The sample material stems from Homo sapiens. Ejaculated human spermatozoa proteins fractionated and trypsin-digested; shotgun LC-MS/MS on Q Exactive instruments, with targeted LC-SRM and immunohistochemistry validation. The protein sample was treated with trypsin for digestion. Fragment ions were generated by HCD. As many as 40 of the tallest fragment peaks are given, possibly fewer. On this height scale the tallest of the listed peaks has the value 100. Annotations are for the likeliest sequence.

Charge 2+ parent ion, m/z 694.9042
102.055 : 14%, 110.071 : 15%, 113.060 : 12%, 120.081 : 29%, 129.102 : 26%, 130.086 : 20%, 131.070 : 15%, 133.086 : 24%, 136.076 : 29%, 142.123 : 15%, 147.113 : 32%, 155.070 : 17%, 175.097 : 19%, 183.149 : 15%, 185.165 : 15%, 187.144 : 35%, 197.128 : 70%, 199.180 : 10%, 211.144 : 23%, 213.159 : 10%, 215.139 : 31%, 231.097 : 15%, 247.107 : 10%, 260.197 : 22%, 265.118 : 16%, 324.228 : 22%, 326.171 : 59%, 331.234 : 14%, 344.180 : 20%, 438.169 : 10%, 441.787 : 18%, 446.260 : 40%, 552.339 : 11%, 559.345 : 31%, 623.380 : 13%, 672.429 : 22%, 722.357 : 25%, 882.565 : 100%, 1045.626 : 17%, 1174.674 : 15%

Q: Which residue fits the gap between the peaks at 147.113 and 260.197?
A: For a gap of 113.084, the match is leucine or isoleucine (L/I), with residue mass 113.084.

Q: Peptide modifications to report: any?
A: Yes, the peptide bears deamidation on N9.

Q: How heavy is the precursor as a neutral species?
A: 1387.794 Da, from (m/z − 1.00728) × 2.

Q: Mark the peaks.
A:
102.055 → immonium E
129.102 → y1-H2O
130.086 → y1-NH3
136.076 → immonium Y
147.113 → y1
183.149 → internal PL-CO
187.144 → a2
197.128 → b2-H2O
211.144 → internal PL
215.139 → b2
231.097 → internal TE
260.197 → y2
324.228 → internal PLI
326.171 → b3-H2O
331.234 → y3
344.180 → b3
441.787 → y8^2+
446.260 → y4
552.339 → internal PLIIN[+0.9840]
559.345 → y5
623.380 → internal PLIIN[+0.9840]A
672.429 → y6
882.565 → y8
1045.626 → y9
1174.674 → y10

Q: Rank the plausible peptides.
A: LTEYPLIIN[+0.9840]AIK
Chance of being right: 0.99
Runners-up: none

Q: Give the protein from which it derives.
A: Probable C-mannosyltransferase DPY19L2 (DPY19L2, Q6NUT2), residues 178 to 189.

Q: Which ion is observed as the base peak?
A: The peak at m/z 882.565 comes from y8, that is, the last 8 residues (PLIINAIK), charge 1+.

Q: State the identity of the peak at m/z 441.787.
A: m/z 441.787 = y8^2+; the last 8 residues (PLIINAIK), charge 2+.